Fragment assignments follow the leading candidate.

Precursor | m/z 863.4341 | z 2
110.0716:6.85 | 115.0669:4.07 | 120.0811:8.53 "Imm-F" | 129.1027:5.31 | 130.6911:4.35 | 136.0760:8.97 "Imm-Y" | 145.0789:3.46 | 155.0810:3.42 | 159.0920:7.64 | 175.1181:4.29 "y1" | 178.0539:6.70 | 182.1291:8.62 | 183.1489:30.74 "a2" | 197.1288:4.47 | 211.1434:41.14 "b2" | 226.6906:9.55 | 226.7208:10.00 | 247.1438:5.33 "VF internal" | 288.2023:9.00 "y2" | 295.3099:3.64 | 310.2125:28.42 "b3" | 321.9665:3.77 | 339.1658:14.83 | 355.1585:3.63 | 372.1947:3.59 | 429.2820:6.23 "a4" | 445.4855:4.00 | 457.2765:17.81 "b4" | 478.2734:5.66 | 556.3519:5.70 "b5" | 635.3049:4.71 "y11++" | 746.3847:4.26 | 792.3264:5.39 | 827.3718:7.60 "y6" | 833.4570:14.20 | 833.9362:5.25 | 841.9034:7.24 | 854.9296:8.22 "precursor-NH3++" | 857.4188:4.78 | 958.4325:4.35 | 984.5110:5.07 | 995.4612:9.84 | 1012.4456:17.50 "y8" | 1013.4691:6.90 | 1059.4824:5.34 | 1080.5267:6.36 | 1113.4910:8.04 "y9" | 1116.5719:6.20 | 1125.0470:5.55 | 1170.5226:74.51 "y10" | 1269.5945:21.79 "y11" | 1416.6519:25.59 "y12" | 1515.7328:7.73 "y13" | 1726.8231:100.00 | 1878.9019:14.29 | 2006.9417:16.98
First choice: PIVFVGTGQTYC(+57.02)DLR - 0.99
Modified residues: carbamidomethylation on C12; Formula: C77H120N20O23S; Matched intensity: 50%; Source protein: Signal recognition particle receptor subunit alpha (SRPRA, P08240); Residues: 610-624; Organism: Homo sapiens; Observed mass: 1724.854 Da; Residues the ladder does not order: P1-I2, G8-Q9, T10-D13

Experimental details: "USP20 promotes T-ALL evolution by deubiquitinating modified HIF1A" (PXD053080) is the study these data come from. Source species: Homo sapiens. The sample: material: cell lysate immunoprecipitate; genotype: USP20-Flag overexpression; treatment: anti-Flag (USP20-Flag) pull-down. Peptides were generated by digestion with trypsin. Instrument | Orbitrap Exploris 480. These are deconvoluted peaks, so an ion of higher charge, the precursor included, can appear at its 1+ m/z.